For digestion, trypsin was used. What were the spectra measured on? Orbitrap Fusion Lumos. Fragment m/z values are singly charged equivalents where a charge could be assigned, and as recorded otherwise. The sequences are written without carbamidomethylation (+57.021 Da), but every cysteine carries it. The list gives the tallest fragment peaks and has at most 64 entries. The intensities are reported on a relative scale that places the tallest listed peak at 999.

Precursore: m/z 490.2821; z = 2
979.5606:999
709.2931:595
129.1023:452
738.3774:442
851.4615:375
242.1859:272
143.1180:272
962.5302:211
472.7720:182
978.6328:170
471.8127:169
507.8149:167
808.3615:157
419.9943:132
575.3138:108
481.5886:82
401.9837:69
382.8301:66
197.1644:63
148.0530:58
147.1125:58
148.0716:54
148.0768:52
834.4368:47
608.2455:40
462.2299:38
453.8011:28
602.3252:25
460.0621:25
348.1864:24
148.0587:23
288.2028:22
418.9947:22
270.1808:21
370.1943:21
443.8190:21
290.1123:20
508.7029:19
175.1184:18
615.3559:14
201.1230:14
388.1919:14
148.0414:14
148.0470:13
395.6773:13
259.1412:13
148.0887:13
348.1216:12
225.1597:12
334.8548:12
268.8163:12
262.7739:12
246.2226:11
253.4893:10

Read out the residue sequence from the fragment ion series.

The precursor appears at m/z 490.2821 with charge 2+; its neutral mass is 978.550 Da.

Stepping through the y ions from the C-terminus, beginning from water plus a proton (19.018):
y1 147.1125: +128.0947 = K
y3 348.1864: +201.0739 = a gap, perhaps N + S
y4 462.2299: +114.0435 = N
y5 575.3138: +113.0839 = L/I
y6 738.3774: +163.0636 = Y
y7 851.4615: +113.0841 = L/I
Whole peptide (MH+) minus the last y ion: 128.10 = K

These singly charged ions give only part of the sequence: KLYLN(201.0739 Da)K. I and L are not distinguished.

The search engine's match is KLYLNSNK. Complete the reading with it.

SN weighs 201.075, for the gap of 201.0739.
Its calculated mass is 978.550 Da, and the precursor gives 978.550.

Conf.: almost certain, 99%
Fragment ions: y1 147.1125, y3 348.1864, y4 462.2299, y5 575.3138, y6 738.3774, y7 851.4615, b2 242.1859, y1-H2O 129.1023, y7-NH3 834.4368, b2-NH3 225.1597, parent 979.5606